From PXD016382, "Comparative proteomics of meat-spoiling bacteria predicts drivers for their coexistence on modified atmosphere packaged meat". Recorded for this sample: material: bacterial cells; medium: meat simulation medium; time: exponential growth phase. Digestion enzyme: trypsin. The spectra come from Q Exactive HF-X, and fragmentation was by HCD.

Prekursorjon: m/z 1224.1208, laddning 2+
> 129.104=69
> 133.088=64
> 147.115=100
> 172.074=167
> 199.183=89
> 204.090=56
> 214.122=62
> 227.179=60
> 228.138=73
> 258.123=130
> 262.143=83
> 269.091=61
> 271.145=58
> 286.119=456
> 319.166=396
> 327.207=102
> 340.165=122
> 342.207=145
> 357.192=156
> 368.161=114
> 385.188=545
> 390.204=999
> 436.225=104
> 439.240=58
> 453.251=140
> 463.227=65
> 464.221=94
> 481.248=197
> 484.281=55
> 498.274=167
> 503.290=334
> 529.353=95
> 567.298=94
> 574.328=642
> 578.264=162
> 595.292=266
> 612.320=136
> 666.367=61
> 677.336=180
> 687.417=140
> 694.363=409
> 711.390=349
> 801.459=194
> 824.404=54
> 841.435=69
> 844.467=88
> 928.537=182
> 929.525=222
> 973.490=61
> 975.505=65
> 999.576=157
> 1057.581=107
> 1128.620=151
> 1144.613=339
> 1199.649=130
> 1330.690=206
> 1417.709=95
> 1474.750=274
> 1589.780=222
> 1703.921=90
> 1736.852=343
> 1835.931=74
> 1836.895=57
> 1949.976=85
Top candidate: NGNVLNVFDGSWSQQNIAIAGDK
Confidence in the match: 0.99
Other candidates: n/a
Chemical formula: C106H163N31O36 | Bond coverage: 20 of 22 | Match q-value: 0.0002 | Observed mass: 2446.227 Da | Residues whose order the peaks leave open: N1-G2, G10-S11
Ion assignments: y1-H2O (129.104) | y1 (147.115) | b2 (172.074) | int(NV) (214.122) | int(LN) (228.138) | a3 (258.123) | y2 (262.143) | b3-NH3 (269.091) | int(GNV) (271.145) | b3 (286.119) | y3 (319.166) | int(NVL) (327.207) | a4 (357.192) | b4-NH3 (368.161) | b4 (385.188) | y4 (390.204) | b5-NH3 (481.248) | b5 (498.274) | y5 (503.290) | y6 (574.328) | b6-NH3 (595.292) | b6 (612.320) | y7 (687.417) | b7-NH3 (694.363) | b7 (711.390) | y8 (801.459) | b8-NH3 (841.435) | y9 (929.525) | b9 (973.490) | y10 (1057.581) | y11 (1144.613) | y12 (1330.690) | y14 (1474.750) | y15 (1589.780) | y16 (1736.852) | y17 (1835.931) | y18 (1949.976)